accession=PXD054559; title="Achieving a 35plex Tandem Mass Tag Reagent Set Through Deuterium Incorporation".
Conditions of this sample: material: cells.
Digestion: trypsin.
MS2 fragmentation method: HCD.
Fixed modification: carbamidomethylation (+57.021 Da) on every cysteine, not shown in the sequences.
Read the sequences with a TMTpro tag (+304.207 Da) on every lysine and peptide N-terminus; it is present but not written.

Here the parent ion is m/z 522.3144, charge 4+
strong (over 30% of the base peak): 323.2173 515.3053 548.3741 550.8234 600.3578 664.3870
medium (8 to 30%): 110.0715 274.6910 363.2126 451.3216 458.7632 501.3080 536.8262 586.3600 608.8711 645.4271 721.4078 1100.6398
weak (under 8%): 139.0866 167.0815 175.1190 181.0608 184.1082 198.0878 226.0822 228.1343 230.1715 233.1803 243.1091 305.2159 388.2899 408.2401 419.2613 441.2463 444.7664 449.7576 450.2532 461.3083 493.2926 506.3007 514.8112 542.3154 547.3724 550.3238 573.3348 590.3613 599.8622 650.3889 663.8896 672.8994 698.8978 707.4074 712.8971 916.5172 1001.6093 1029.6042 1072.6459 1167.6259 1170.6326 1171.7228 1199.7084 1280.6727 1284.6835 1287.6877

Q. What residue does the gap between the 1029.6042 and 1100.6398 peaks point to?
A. Between the peaks lies a gap of 71.0356, matching alanine (A), for which the residue mass is 71.0371.

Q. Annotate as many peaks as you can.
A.
mz,ion
550.8234,b7++
548.3741,y2+
600.3578,b8++
515.3053,b6++
323.2173,y3++
664.3870,b9++
451.3216,y1+
274.6910,y2++
645.4271,y3+
721.4078,b10++
458.7632,b5++
1100.6398,b7+
305.2159,intact tag
1199.7084,b8+
1072.6459,a7+
243.1091,internal-QN
712.8971,b10-NH3++
916.5172,b5+
228.1343,internal-VQ
506.3007,b6-H2O++
590.3613,b2+
1029.6042,b6+
449.7576,b5-H2O++
450.2532,b5-NH3++
408.2401,b4++
1001.6093,a6+
573.3348,b2-NH3+
542.3154,b7-NH3++

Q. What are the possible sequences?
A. REPQTLAVQNPPK
Confidence: 99%

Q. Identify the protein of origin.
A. Glutamate-rich protein 1 (ERICH1, Q86X53), residues 28 to 40.